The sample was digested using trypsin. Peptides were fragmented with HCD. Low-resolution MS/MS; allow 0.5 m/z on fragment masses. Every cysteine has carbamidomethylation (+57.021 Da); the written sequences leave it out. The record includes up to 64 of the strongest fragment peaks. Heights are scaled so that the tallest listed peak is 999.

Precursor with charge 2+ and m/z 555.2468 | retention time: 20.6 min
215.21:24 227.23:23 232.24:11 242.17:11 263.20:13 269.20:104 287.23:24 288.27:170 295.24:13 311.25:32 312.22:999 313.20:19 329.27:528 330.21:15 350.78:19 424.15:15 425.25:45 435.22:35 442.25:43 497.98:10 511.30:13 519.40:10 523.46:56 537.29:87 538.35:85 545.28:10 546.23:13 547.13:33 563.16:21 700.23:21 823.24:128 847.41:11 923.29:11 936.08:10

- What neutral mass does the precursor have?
  1108.479 Da, which is the difference m/z − 1.00728 multiplied by 2.

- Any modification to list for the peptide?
  Yep: oxidation on M2.

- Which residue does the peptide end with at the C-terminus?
  Residue: arginine (R).

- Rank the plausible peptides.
  DM(ox)FHQPYR
Est. probability: 99%
Alternative assignments: none

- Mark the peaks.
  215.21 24 ?
227.23 23 ?
232.24 11 ?
242.17 11 ?
263.20 13 ?
269.20 104 ?
287.23 24 ?
288.27 170 ?
295.24 13 ?
311.25 32 ?
312.22 999 ?
313.20 19 ?
329.27 528 b5-H2O++
330.21 15 ?
350.78 19 ?
424.15 15 ?
425.25 45 ?
435.22 35 y3
442.25 43 ?
497.98 10 ?
511.30 13 ?
519.40 10 ?
523.46 56 ?
537.29 87 ?
538.35 85 ?
545.28 10 ?
546.23 13 ?
547.13 33 b4
563.16 21 y4
700.23 21 y5
823.24 128 ?
847.41 11 ?
923.29 11 ?
936.08 10 ?

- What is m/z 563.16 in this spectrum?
  The ion observed at m/z 563.16 is y4. It represents the last 4 residues (QPYR), charge 1+.

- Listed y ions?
  y3, y4 and y5.

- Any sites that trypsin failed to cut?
  It has none.

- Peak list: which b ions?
  b4.